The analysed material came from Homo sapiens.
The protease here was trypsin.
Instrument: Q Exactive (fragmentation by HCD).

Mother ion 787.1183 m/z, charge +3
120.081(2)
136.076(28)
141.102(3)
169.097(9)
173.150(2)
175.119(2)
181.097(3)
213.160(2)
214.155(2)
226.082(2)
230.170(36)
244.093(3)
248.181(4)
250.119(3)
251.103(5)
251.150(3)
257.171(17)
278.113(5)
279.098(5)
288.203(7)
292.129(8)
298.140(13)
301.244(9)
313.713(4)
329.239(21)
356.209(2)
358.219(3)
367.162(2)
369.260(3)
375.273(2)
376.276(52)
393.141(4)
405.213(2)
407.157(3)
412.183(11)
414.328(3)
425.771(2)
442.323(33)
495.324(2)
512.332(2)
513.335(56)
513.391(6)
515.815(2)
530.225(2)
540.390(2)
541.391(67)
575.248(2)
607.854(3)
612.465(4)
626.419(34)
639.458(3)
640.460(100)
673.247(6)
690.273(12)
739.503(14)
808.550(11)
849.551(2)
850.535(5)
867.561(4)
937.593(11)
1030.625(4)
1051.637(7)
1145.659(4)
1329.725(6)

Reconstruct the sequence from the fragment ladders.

With a charge of 3+, the precursor at m/z 787.1183 amounts to 2358.333 Da as a neutral molecule.

Reading the y ions from the C-terminus, with water plus a proton (19.018) as the start:
y1 376.276: +357.258 = K(+229.16)
y2 513.335: +137.059 = H
y3 626.419: +113.084 = L/I
y4 739.503: +113.084 = L/I
y5 867.561: +128.058 = Q
y6 1030.625: +163.064 = Y
y7 1145.659: +115.034 = D
MH+ - last y ion: 1213.68 = a gap, left open

For the b series, read from the N-terminus and start from a proton (1.007):
b1 329.239: +328.232 = V with the terminal +229.16
b2 442.323: +113.084 = L/I
b3 541.391: +99.068 = V
b4 640.460: +99.069 = V
b6 808.550: +168.090 = maybe A + P; order not shown
b7 937.593: +129.043 = E
b8 1051.637: +114.044 = N
b10 1329.725: +278.088 = maybe D + Y, or M + M(+15.99); order not shown

b 1051.637 plus y 1145.659 differs from the neutral mass plus two protons by 163.05 = Y

Sequence with mass gaps: (tmt)-VLVV[168.090 Da]ENYDYQLLHK(tmt). I and L are not distinguished.

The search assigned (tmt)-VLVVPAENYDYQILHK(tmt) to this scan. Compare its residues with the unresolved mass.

The gap of 168.090 is PA, calculated 168.090.
Peptide mass: 2358.335 Da (calculated).

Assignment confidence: 0.99
Peak assignments: 376.276 is y1 +K(tmt), 513.335 is y2 +H, 257.171 is y2++, 626.419 is y3 +L, 313.713 is y3++, 739.503 is y4 +I, 867.561 is y5 +Q, 1030.625 is y6 +Y, 515.815 is y6++, 1145.659 is y7 +D, 329.239 is b1 +(tmt)-V, 442.323 is b2 +L, 541.391 is b3 +V, 640.460 is b4 +V, 808.550 is b6 +PA, 937.593 is b7 +E, 1051.637 is b8 +N, 1329.725 is b10 +YD, 495.324 is y2-H2O, 850.535 is y5-NH3, 425.771 is y5-NH3++, 301.244 is a1, 414.328 is a2, 513.391 is a3, 612.465 is a4, 141.102 is PA-CO internal, 169.097 is PA internal, 213.160 is LV internal, 226.082 is EN-H2O internal, 244.093 is EN internal, 250.119 is NY-CO internal, 251.103 is YD-CO internal, 251.150 is LH internal, 278.113 is NY internal, 279.098 is YD internal, 292.129 is YQ internal, 298.140 is PAE internal, 393.141 is NYD internal, 405.213 is YQI internal, 407.157 is ENY internal, 412.183 is PAEN internal, 575.248 is PAENY internal, 690.273 is PAENYD internal, 136.076 is immonium Y, 230.170 is whole tag